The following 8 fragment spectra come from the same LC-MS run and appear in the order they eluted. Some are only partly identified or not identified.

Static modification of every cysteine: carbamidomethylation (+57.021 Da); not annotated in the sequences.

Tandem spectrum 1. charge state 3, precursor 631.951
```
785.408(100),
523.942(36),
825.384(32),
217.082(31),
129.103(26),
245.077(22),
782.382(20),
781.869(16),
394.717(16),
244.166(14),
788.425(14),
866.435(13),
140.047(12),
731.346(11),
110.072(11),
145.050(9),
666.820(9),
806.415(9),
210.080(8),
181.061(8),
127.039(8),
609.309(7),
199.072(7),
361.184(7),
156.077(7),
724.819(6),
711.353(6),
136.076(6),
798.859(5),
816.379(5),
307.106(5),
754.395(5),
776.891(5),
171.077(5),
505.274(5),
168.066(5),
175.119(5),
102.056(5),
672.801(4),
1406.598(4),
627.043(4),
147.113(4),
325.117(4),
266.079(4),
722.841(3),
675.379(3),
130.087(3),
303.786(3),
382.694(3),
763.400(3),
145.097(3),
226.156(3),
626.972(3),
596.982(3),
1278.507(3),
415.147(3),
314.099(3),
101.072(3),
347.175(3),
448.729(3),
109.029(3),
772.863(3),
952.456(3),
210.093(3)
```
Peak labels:
- y1, 147.11
- y2, 244.17
- y11 2+, 609.31
- y12 2+, 666.82
- y13 2+, 731.35
- y14 2+, 781.87
- y15 2+, 825.38
- b2, 245.08
- y1-H2O, 129.10
- y1-NH3, 130.09
- y2-H2O, 226.16
- y14-H2O 2+, 772.86
- y15-H2O 2+, 816.38
- b3-H2O, 314.10
- b4-H2O, 415.15
- a2, 217.08
- E immonium, 102.06
Best hit: DESTEDSRTEEGGEKPK
Reliability: 0.90
Could also be: none close

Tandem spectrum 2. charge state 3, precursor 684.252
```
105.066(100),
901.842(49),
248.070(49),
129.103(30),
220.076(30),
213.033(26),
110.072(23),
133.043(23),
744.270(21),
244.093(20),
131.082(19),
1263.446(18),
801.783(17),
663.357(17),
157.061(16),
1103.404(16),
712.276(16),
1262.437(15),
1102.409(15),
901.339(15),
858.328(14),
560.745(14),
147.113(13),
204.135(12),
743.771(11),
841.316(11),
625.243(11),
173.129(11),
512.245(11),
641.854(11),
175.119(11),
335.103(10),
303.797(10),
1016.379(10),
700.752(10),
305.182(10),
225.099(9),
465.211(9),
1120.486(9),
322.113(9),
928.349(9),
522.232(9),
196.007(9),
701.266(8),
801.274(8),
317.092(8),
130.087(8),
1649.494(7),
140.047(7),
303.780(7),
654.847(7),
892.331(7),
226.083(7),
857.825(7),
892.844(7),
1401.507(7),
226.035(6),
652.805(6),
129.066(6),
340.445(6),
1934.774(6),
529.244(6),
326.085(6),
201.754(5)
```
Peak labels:
- y1, 147.11
- y2, 204.14
- y3, 305.18
- y4, 465.21
- y5, 625.24
- y6, 712.28
- y7, 841.32
- y8, 928.35
- y10, 1102.41
- y11, 1262.44
- y13 2+, 743.77
- y14 2+, 801.27
- y15 2+, 857.83
- y16 2+, 901.34
- b2, 248.07
- b3, 335.10
- y1-H2O, 129.10
- y1-NH3, 130.09
- y16-H2O 2+, 892.33
- b3-H2O, 317.09
- b10-H2O, 1103.40
- a2, 220.08
- H immonium, 110.07
- C(cam) immonium, 133.04
- y13 2+ iso1, 744.27
- y15 2+ iso1, 858.33
- y16 2+ iso1, 901.84
- y11 iso1, 1263.45
Best hit: SCSIDSHCSSSESCCTGK with an M+2 precursor
Reliability: 0.90
Could also be: none close

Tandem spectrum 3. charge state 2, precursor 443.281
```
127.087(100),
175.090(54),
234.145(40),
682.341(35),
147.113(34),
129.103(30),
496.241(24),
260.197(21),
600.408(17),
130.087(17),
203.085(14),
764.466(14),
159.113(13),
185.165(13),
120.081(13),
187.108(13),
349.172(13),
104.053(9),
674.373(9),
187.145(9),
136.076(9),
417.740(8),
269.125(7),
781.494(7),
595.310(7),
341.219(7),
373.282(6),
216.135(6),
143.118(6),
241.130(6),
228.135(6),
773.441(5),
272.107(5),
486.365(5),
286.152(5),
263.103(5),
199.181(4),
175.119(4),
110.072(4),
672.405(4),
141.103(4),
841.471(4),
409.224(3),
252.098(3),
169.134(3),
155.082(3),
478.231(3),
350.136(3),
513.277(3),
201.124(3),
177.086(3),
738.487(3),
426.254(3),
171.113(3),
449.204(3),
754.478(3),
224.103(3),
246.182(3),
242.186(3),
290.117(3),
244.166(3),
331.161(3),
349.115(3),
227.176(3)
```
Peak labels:
- y1, 147.11
- y2, 260.20
- y3, 373.28
- y4, 486.37
- y5, 600.41
- b2, 286.15
- b4, 513.28
- y1-H2O, 129.10
- y1-NH3, 130.09
- y2-H2O, 242.19
- b2-NH3, 269.13
Best hit: [+43.0058]-NKNLILK
Reliability: 0.75
Could also be: NK[+43.0058]NLILK, 0.10
Too few site-determining ions to place the modification firmly.

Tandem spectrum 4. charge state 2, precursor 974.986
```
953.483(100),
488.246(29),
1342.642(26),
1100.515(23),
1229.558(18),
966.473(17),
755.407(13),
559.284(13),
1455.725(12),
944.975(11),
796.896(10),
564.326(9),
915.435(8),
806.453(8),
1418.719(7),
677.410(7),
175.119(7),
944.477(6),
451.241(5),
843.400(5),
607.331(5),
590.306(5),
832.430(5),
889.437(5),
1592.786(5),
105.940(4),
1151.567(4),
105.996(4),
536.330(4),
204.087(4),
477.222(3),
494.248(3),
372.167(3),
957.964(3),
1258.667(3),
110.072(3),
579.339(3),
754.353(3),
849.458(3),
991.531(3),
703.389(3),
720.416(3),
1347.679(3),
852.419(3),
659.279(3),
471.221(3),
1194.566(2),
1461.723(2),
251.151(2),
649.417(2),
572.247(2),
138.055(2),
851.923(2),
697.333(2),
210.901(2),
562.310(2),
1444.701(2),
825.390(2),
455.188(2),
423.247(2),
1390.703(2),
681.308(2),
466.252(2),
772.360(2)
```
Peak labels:
- y1, 175.12
- y4, 488.25
- y5, 559.28
- y7, 755.41
- y8, 915.44
- y10, 1100.52
- y11, 1229.56
- y12, 1342.64
- y13, 1455.73
- y14, 1592.79
- y14 2+, 796.90
- y16 2+, 889.44
- b4, 494.25
- b5, 607.33
- b6, 720.42
- b7, 849.46
- b10, 1194.57
- b12, 1390.70
- b13, 1461.72
- y4-NH3, 471.22
- y15-H2O 2+, 851.92
- y15-NH3 2+, 852.42
- b4-NH3, 477.22
- b5-NH3, 590.31
- b6-NH3, 703.39
- b7-NH3, 832.43
- b13-NH3, 1444.70
- a4, 466.25
- a5, 579.34
- p-NH3 2+, 966.47
- int(HL), 251.15
- H immonium, 110.07
Best hit: [+43.0058]-KGQHLLEGQCPVAPSER
Reliability: 0.90
Could also be: none close

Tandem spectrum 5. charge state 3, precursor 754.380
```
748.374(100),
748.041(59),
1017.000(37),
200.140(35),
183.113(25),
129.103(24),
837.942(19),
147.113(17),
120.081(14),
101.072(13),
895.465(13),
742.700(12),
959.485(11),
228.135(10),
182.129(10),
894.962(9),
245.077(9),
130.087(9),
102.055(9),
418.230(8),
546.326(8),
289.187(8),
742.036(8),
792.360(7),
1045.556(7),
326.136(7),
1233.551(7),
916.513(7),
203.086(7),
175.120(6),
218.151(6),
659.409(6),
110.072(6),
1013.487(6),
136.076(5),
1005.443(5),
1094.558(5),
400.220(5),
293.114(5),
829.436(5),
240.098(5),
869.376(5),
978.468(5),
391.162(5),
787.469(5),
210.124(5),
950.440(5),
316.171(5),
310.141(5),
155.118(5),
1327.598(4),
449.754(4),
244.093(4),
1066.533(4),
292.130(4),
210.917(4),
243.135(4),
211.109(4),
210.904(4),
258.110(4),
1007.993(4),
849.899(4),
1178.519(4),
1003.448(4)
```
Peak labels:
- y1, 147.11
- y2, 218.15
- y3, 289.19
- y4, 418.23
- y5, 546.33
- y6, 659.41
- y7, 787.47
- y8, 916.51
- y9, 1045.56
- y14 2+, 837.94
- y15 2+, 894.96
- y16 2+, 959.49
- y17 2+, 1017.00
- y18 2+, 1066.53
- b2, 228.14
- y1-H2O, 129.10
- y1-NH3, 130.09
- y4-H2O, 400.22
- y8-H2O 2+, 449.75
- y14-NH3 2+, 829.44
- y17-H2O 2+, 1007.99
- b2-H2O, 210.12
- b2-NH3, 211.11
- b3-NH3, 326.14
- b8-NH3, 950.44
- b11-NH3, 1327.60
- b13-H2O 2+, 792.36
- b17-NH3 2+, 1013.49
- a1, 101.07
- a2, 200.14
- p-H2O 3+, 748.04
- p-NH3 3+, 748.37
- int(EQ-H2O), 240.10
- int(EN), 244.09
- int(DE), 245.08
- int(EQ), 258.11
- E immonium, 102.06
- F immonium, 120.08
- y15 2+ iso1, 895.47
Best hit: QVDENPRQFTEEQLKEAAK with an M+1 precursor
Reliability: 0.99
Could also be: none close

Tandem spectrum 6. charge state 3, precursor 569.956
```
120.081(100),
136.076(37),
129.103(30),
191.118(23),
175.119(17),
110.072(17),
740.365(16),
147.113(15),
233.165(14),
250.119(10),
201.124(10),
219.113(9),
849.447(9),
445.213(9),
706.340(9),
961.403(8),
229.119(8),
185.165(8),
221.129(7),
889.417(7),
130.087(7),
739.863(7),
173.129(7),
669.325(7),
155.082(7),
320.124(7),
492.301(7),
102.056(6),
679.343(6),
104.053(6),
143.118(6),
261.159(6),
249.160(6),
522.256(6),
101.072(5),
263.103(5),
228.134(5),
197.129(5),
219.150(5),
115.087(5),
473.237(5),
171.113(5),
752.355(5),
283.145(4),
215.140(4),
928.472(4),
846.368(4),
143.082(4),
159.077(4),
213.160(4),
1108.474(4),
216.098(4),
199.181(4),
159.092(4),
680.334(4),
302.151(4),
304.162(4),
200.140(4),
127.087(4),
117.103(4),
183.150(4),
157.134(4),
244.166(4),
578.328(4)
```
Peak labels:
- y1, 175.12
- y6, 752.36
- y7, 889.42
- y7 2+, 445.21
- b2, 261.16
- a2, 233.17
- E immonium, 102.06
- H immonium, 110.07
- F immonium, 120.08
- Y immonium, 136.08
Best hit: LFVEESIHDEYVAR with an M+1 precursor
Reliability: 0.30
Could also be: none close

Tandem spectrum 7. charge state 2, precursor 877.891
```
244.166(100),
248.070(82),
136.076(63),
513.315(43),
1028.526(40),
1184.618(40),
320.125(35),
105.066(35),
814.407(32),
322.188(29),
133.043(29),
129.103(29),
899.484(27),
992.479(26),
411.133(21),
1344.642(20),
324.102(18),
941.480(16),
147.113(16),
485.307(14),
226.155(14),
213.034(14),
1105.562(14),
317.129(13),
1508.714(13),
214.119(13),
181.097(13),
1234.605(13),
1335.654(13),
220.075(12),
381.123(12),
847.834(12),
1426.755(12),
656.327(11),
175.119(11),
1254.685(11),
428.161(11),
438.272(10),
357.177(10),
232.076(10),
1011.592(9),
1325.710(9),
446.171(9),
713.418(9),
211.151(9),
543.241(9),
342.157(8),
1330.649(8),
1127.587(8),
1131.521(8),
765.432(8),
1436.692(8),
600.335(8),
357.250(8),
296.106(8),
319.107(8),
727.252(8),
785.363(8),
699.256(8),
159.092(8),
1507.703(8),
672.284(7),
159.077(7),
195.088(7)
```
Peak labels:
- y1, 147.11
- y2, 244.17
- y3, 357.25
- y4, 485.31
- y5, 600.34
- y6, 713.42
- y8, 899.48
- y9, 1028.53
- y10, 1127.59
- y11, 1184.62
- y12, 1344.64
- y13, 1507.70
- b2, 248.07
- b3, 411.13
- b6, 727.25
- y1-H2O, 129.10
- y2-H2O, 226.16
- a2, 220.08
- a6, 699.26
- int(CY-CO), 296.11
- int(CGV), 317.13
- int(CY), 324.10
- int(LN[+0.9840]Q), 357.18
- int(YCG), 381.12
- int(CGVE), 446.17
- C(cam) immonium, 133.04
- Y immonium, 136.08
- y13 iso1, 1508.71
Best hit: SCYCGVEGELN[+0.9840]QIPK
Reliability: 0.98
Could also be: none close

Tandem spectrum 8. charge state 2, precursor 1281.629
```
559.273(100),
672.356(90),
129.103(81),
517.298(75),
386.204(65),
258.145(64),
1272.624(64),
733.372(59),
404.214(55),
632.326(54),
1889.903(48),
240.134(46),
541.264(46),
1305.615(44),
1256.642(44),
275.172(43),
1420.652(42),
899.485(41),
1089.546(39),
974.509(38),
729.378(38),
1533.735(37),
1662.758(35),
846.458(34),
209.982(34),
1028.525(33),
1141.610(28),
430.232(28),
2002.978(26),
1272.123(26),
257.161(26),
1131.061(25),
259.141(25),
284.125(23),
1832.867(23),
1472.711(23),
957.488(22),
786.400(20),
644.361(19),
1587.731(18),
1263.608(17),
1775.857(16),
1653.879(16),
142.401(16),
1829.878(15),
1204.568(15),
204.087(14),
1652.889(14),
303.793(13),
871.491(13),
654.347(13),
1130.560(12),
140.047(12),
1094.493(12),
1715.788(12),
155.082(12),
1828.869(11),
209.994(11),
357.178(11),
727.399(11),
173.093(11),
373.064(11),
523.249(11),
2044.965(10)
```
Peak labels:
- y2, 275.17
- y3, 404.21
- y4, 517.30
- y5, 632.33
- y6, 733.37
- y7, 846.46
- y8, 974.51
- y9, 1089.55
- y10, 1204.57
- y11, 1305.62
- y12, 1420.65
- y13, 1533.74
- y14, 1662.76
- y15, 1775.86
- y16, 1832.87
- y17, 1889.90
- y18, 2002.98
- y20 2+, 1130.56
- b2, 173.09
- b4, 430.23
- b5, 559.27
- b6, 672.36
- b7, 729.38
- b8, 786.40
- b9, 899.49
- b10, 1028.53
- b11, 1141.61
- b12, 1256.64
- b14, 1472.71
- b15, 1587.73
- b16, 1715.79
- b17, 1828.87
- b19, 2044.97
- y1-H2O, 129.10
- y2-H2O, 257.16
- y2-NH3, 258.15
- y3-H2O, 386.20
- y8-NH3, 957.49
- b2-H2O, 155.08
- b3-H2O, 284.13
- b5-H2O, 541.26
- b6-H2O, 654.35
- a6, 644.36
- a9, 871.49
- p-H2O 2+, 1272.12
- p-NH3 2+, 1272.62
- int(DQL), 357.18
- y20 2+ iso1, 1131.06
- b17 iso1, 1829.88
Best hit: ATEKELGGLELDTDDQLTN[+0.9840]IEQK with an M+1 precursor
Reliability: 0.90
Could also be: none close

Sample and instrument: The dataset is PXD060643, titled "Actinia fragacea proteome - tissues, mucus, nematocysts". Sampled organism(s): Actinia fragacea. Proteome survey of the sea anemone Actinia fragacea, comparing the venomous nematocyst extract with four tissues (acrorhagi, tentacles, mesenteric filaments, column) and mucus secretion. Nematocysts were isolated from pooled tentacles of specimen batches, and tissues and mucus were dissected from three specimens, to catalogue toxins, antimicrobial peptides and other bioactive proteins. Enzymatic digestion was performed using trypsin. Precursors were fragmented using HCD; instrument: Q Exactive HF.